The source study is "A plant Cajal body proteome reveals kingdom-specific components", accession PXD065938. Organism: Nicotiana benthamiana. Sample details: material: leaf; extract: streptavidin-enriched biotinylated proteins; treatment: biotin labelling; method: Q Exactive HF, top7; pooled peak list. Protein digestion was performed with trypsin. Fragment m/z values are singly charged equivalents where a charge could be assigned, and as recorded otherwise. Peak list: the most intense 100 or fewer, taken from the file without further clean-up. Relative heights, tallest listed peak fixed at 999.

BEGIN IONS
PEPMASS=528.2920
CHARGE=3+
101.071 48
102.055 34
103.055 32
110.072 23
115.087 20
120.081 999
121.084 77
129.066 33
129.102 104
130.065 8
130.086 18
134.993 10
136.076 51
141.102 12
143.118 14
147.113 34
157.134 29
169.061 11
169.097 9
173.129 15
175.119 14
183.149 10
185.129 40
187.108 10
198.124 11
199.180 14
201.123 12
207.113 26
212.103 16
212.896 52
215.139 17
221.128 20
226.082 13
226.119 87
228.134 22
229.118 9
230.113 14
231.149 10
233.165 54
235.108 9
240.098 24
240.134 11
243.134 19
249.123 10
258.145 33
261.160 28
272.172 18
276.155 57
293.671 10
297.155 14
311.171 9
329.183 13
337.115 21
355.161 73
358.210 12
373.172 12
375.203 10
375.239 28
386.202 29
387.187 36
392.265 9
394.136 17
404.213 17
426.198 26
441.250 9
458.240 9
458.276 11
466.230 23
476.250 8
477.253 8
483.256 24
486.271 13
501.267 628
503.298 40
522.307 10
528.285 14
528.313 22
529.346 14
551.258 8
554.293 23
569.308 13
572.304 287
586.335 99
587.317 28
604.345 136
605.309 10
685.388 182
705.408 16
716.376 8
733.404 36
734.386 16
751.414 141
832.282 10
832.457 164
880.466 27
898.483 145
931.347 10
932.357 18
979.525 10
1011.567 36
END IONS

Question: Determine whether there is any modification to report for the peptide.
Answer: No, none.

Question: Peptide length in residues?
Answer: Number of residues: 13.

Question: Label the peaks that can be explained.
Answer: 147.113 (y1+), 276.155 (y2+), 404.213 (y3+), 501.267 (y4+), 572.304 (y5+), 685.388 (y6+), 832.457 (y7+), 979.525 (y8+), 375.239 (b3+), 503.298 (b4+), 604.345 (b5+), 751.414 (b6+), 898.483 (b7+), 1011.567 (b8+), 129.102 (y1-H2O+), 130.086 (y1-NH3+), 258.145 (y2-H2O+), 386.202 (y3-H2O+), 387.187 (y3-NH3+), 483.256 (y4-H2O+), 554.293 (y5-H2O+), 358.210 (b3-NH3+), 486.271 (b4-NH3+), 586.335 (b5-H2O+), 587.317 (b5-NH3+), 293.671 (b5-H2O++), 733.404 (b6-H2O+), 734.386 (b6-NH3+), 880.466 (b7-H2O+), 141.102 (int AP-CO), 157.134 (int LA-CO), 169.097 (int AP), 185.129 (int LA), 198.124 (int PQ-CO), 212.103 (int QT-H2O), 221.128 (int TF-CO), 226.119 (int PQ), 228.134 (int VQ), 230.113 (int QT), 233.165 (int FL-CO), 249.123 (int TF), 261.160 (int FL), 297.155 (int APQ), 311.171 (int VQT-H2O), 329.183 (int VQT), 355.161 (int PQE), 375.203 (int FVQ), 426.198 (int APQE), 476.250 (int FVQT), 101.071 (Q immonium), 102.055 (E immonium), 120.081 (F immonium), 121.084 (F immonium isotope)

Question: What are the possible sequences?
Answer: KFVQTFFLAPQEK
Certainty: 0.99

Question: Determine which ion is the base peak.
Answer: The identity of the m/z 120.081 peak is F immonium: the immonium ion of phenylalanine.